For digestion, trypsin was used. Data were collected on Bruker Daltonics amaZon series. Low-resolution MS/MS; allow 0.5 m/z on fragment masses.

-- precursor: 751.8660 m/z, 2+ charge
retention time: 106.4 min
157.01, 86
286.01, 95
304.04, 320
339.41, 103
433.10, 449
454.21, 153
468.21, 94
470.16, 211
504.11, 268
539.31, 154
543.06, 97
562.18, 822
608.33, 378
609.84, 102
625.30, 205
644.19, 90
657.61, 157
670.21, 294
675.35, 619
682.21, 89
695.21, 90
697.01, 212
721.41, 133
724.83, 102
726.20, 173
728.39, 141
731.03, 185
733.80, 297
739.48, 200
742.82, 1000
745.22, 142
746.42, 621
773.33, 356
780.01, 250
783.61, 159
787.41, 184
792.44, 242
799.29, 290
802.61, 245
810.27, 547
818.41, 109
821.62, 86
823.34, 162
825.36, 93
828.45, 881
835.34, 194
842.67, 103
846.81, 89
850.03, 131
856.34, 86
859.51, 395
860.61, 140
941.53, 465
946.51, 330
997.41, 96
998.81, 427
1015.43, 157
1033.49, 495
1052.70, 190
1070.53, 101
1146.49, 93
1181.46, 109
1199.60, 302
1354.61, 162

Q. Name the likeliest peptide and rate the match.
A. IGDALSSLALEEER
Posterior probability: 99%

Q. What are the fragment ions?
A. y1-18 at 157.01 | b3 at 286.01 | y2 at 304.04 | y3 at 433.10 | b5 at 470.16 | b6-18 at 539.31 | y4 at 562.18 | b7 at 644.19 | y5 at 675.35 | y6-18 at 728.39 | b8-18 at 739.48 | parent-18^2 at 742.82 | y6 at 746.42 | b9 at 828.45 | y7 at 859.51 | y7 iso1 at 860.61 | b10 at 941.53 | y8 at 946.51 | y9 at 1033.49 | b11 at 1070.53 | y10 at 1146.49 | b12 at 1199.60

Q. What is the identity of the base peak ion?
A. The ion parent-18^2 accounts for m/z 742.82: the whole peptide after loss of water.

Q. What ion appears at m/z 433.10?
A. m/z 433.10 is y3: the last 3 residues (EER), charge 1+.

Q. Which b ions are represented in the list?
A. b3, b5, b7, b9, b10, b11 and b12.

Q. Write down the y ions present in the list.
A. y2, y3, y4, y5, y6, y7, y8, y9 and y10.